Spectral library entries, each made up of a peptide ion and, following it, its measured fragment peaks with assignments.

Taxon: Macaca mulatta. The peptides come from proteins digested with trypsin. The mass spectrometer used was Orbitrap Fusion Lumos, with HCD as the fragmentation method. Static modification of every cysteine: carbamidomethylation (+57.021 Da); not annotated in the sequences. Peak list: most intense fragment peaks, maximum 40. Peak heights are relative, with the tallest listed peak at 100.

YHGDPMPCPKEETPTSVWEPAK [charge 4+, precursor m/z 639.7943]
159.092 20 imm(W)
159.113 10
171.113 12
178.213 32
231.149 10
276.171 20
301.130 47 b2
307.147 23
315.204 70 y3
426.235 15 y4-H2O
444.246 15 y4
473.179 32 b4
507.768 11 y9^2+
570.232 18 b5
585.288 18 int(PKEET)
590.289 12
612.799 10
613.300 14 y5-NH3
630.326 68 y5
669.336 10
688.316 11
701.275 49 b6
729.396 17 y6
762.823 13 b13-H2O^2+
763.345 20
763.867 18
771.824 32 b13^2+
787.388 10
811.881 13
816.428 48 y7
820.884 100
842.376 19
884.937 10
885.429 13
917.474 19 y8
919.446 12 y16-H2O^2+
958.358 18 b8
996.504 10
1087.529 16
1224.562 10
Estimated confidence: 99%